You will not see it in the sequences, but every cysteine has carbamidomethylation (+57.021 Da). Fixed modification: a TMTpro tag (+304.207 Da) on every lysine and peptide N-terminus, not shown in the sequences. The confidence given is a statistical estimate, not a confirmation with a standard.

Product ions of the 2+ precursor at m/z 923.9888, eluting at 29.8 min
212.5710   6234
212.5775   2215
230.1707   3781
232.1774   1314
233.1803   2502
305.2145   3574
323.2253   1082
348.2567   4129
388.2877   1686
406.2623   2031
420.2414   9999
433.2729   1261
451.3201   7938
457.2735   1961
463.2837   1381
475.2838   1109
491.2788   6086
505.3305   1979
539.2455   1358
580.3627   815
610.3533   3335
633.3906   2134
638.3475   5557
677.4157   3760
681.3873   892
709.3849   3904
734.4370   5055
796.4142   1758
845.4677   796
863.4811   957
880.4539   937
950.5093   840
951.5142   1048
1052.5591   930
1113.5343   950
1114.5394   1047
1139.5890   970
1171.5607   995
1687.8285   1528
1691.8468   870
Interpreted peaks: 451.3201 y1 | 580.3627 y2 | 677.4157 y3 | 734.4370 y4 | 863.4811 y5 | 950.5093 y6 | 420.2414 b1 | 491.2788 b2 | 638.3475 b3 | 709.3849 b4 | 796.4142 b5 | 1113.5343 b8 | 845.4677 y5-H2O | 463.2837 a2 | 610.3533 a3 | 681.3873 a4 | 305.2145 cleaved tag | 1114.5394 b8 iso1
What it could be:
#1 DAFASTSEGPEK | very strong
Modifications: only the fixed ones | Chemical formula: C68[13C]14H129N15[15N]4O28 | Monoisotopic mass: 1845.9606 Da | Error: +1.3 ppm | Protein match: Family with sequence similarity 169, member A (Fam169a, A0A8I6G2A6) | Position in protein: 311-322 | Protein's organism: Rattus norvegicus

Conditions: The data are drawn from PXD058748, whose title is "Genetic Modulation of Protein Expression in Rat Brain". organism=Rattus norvegicus. Conditions of this sample: material: whole brain. Protease: trypsin. Measured on Orbitrap Fusion (HCD).